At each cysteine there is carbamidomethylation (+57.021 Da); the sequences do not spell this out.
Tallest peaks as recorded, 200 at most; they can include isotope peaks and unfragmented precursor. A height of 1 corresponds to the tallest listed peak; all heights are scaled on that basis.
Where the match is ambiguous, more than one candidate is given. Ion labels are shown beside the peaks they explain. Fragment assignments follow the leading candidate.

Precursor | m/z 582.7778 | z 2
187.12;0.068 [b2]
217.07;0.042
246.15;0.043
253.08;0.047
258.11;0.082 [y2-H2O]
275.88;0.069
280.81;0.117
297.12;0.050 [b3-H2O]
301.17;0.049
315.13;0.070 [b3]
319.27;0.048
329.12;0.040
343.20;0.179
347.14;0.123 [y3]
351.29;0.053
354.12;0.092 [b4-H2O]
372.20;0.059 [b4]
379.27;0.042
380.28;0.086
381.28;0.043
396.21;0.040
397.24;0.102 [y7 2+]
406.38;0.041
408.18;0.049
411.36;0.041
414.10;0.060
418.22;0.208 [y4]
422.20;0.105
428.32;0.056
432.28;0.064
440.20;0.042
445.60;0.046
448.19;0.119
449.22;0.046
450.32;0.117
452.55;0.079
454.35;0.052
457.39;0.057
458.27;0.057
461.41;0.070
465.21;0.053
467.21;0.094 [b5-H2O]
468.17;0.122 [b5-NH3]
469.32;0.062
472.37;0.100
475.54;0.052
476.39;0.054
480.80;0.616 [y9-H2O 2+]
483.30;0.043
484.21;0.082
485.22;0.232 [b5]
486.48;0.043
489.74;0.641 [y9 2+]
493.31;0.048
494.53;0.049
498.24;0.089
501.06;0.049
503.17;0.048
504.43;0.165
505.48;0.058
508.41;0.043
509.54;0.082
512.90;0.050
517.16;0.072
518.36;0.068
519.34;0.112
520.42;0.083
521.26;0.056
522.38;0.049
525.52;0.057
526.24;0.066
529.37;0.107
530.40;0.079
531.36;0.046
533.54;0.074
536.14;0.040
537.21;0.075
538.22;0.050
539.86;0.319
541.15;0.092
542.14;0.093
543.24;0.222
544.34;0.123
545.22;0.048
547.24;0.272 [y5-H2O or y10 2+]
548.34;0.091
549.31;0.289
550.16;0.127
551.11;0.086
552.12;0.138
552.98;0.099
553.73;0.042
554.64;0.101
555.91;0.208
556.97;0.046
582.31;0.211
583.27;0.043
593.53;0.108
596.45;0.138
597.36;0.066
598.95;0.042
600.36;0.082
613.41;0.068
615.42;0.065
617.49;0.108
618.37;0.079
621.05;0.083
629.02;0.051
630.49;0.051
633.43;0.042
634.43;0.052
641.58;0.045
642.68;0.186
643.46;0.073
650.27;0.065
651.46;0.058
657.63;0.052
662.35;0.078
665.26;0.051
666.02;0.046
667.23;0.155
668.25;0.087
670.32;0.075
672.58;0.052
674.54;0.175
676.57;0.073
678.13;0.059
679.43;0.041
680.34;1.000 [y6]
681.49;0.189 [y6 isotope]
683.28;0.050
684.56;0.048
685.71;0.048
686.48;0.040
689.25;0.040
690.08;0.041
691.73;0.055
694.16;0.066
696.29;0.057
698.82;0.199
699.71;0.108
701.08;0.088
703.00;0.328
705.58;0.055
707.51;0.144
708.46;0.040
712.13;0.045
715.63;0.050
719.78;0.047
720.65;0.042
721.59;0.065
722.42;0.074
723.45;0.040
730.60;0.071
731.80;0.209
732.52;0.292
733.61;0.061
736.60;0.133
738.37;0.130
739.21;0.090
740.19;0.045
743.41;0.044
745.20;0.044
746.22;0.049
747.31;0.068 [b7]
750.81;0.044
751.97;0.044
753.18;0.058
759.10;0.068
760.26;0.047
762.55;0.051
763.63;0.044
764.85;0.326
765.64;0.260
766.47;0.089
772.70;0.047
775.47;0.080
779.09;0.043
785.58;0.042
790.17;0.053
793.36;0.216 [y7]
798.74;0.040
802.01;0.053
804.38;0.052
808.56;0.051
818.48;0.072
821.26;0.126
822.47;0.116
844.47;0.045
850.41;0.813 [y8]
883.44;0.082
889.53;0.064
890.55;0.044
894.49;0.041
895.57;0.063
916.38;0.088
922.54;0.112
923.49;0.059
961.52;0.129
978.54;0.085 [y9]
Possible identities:
1. ADQGLDFAAT(fo)K	90%
Mods: formylation on T10 | Monoisotopic mass: 1163.5459 Da | Mass error: -4.1 ppm | Intensity explained: 26% | Backbone bonds with an ion: 6 of 10 | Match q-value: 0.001 | Species: Mus musculus | Neutral mass: 1163.541 Da | Order not fixed by the main ion series: A1-D2, D6-F7, A9-K11

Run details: Organisms in this study: Mus musculus and Rattus norvegicus. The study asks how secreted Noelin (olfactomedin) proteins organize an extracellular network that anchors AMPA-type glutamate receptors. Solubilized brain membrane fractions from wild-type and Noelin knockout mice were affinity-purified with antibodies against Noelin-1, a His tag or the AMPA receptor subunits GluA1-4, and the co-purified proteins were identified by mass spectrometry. The peptides result from digestion with trypsin. Fragmentation was done with CID. Expect fragment mass errors of up to 0.5 m/z.